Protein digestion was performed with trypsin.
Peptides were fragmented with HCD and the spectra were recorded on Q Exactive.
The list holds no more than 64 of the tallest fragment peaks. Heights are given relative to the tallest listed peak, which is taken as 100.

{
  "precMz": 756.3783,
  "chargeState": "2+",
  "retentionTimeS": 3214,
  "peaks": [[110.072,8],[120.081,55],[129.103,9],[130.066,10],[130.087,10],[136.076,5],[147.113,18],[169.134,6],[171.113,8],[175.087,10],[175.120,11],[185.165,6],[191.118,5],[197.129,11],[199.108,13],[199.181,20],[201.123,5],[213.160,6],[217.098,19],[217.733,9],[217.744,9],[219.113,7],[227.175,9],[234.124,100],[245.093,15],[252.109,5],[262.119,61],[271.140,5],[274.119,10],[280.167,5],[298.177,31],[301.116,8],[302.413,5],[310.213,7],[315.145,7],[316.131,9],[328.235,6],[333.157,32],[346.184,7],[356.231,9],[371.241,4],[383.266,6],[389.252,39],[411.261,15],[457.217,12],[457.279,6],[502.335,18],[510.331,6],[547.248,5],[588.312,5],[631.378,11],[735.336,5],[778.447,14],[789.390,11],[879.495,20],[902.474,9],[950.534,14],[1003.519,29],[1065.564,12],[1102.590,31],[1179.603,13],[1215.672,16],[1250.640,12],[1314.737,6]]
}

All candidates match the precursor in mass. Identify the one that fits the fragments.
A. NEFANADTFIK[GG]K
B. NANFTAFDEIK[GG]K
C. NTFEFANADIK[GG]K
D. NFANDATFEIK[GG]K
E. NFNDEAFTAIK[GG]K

The answer is D.

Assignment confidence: 0.99
Peak identities: y1 (147.11) | y2 (389.25) | y3 (502.34) | y4 (631.38) | y5 (778.45) | y6 (879.50) | y7 (950.53) | y8 (1065.56) | y9 (1179.60) | y10 (1250.64) | b2 (262.12) | b3 (333.16) | y1-H2O (129.10) | y1-NH3 (130.09) | y2-H2O (371.24) | b2-NH3 (245.09) | b3-H2O (315.15) | b3-NH3 (316.13) | a2 (234.12) | int. FA-CO (191.12) | int. FA (219.11) | int. AND (301.12) | int. IK[GG]-CO (328.24) | int. IK[GG] (356.23) | imm(F) (120.08)